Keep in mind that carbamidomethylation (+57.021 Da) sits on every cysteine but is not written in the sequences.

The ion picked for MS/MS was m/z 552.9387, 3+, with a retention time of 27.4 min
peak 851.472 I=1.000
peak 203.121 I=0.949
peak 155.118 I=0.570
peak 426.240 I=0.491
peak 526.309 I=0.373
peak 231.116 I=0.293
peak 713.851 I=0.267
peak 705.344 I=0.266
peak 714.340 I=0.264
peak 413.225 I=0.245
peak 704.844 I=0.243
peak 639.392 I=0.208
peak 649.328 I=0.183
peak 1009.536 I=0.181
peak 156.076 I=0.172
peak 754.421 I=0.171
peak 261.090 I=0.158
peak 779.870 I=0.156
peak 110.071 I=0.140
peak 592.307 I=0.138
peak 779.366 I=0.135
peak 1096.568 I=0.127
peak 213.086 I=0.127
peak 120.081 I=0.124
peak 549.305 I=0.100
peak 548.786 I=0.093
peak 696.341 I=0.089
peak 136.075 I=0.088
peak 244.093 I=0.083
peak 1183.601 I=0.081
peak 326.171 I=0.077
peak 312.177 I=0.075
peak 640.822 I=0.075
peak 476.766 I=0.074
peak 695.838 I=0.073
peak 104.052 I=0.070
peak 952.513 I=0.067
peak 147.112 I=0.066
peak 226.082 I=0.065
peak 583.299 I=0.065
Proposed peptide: VMENSSGTPDILTRH
Assignment confidence: 99%
Lower-ranked matches: -
PTMs: none
Formula: C68H113N21O25S
Share of listed intensity explained: 87%
Backbone bonds with an ion: 14 of 14
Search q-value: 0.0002
Neutral mass: 1655.794 Da
Specificity: one end was not made by the enzyme
Residues the ladder does not order: none
Assignments:
peak 851.472 I=1.000 [y(7)]
peak 203.121 I=0.949 [a(2)]
peak 155.118 I=0.570 [unassigned]
peak 426.240 I=0.491 [y(7)(2+)]
peak 526.309 I=0.373 [y(4)]
peak 231.116 I=0.293 [b(2)]
peak 713.851 I=0.267 [y(13)(2+)]
peak 705.344 I=0.266 [y(13)-17(2+)]
peak 714.340 I=0.264 [y(13)(2+) M+1]
peak 413.225 I=0.245 [y(3)]
peak 704.844 I=0.243 [y(13)-18(2+)]
peak 639.392 I=0.208 [y(5)]
peak 649.328 I=0.183 [y(12)(2+)]
peak 1009.536 I=0.181 [y(9)]
peak 156.076 I=0.172 [y(1)]
peak 754.421 I=0.171 [y(6)]
peak 261.090 I=0.158 [internal-ME]
peak 779.870 I=0.156 [y(14)(2+) M+1]
peak 110.071 I=0.140 [imm(H)]
peak 592.307 I=0.138 [y(11)(2+)]
peak 779.366 I=0.135 [y(14)(2+)]
peak 1096.568 I=0.127 [y(10)]
peak 213.086 I=0.127 [internal-PD]
peak 120.081 I=0.124 [unassigned]
peak 549.305 I=0.100 [unassigned]
peak 548.786 I=0.093 [y(10)(2+)]
peak 696.341 I=0.089 [unassigned]
peak 136.075 I=0.088 [unassigned]
peak 244.093 I=0.083 [internal-EN]
peak 1183.601 I=0.081 [y(11)]
peak 326.171 I=0.077 [internal-PDI]
peak 312.177 I=0.075 [y(2)]
peak 640.822 I=0.075 [y(12)-17(2+)]
peak 476.766 I=0.074 [y(8)(2+)]
peak 695.838 I=0.073 [unassigned]
peak 104.052 I=0.070 [imm(M)]
peak 952.513 I=0.067 [y(8)]
peak 147.112 I=0.066 [unassigned]
peak 226.082 I=0.065 [internal-EN-18]
peak 583.299 I=0.065 [y(11)-18(2+)]

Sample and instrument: Sample conditions: run type: standard; material: synthetic tryptic peptide pool. Recorded with HCD fragmentation (instrument: Orbitrap Fusion ETD). No biological sample was used; the peptides were synthesised.